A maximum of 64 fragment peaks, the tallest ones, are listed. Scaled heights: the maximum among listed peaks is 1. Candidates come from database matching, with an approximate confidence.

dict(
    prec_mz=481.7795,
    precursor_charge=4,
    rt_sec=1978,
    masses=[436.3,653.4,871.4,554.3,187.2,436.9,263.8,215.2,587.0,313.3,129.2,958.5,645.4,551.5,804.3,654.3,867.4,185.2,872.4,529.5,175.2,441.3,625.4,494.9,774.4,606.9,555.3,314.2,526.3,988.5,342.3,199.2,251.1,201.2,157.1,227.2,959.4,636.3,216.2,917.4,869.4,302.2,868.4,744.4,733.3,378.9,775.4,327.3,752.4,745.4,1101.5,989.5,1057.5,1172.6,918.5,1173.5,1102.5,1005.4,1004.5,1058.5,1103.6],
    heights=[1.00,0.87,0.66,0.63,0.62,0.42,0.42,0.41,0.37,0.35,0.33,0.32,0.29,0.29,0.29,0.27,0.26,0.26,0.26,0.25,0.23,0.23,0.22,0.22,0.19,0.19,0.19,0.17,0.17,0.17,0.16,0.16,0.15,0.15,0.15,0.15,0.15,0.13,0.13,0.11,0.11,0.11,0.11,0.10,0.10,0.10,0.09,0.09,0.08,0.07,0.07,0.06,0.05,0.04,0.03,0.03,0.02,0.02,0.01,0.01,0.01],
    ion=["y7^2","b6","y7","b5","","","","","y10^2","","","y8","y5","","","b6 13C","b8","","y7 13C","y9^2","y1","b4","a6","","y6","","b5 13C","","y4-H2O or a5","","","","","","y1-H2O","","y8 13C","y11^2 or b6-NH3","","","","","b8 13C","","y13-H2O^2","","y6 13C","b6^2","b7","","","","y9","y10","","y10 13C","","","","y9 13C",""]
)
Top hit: ANRVLVVDVSPETQLKR [99%]
PTMs: none
Elemental formula: C83H146N26O26
Precursor error: -0.7 ppm
Cleavages seen: 10 of 16
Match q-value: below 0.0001
Precursor neutral mass: 1923.089 Da

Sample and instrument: For digestion, trypsin was used. These are HCD spectra acquired on Orbitrap Fusion. Fragment tolerance: 0.5 m/z.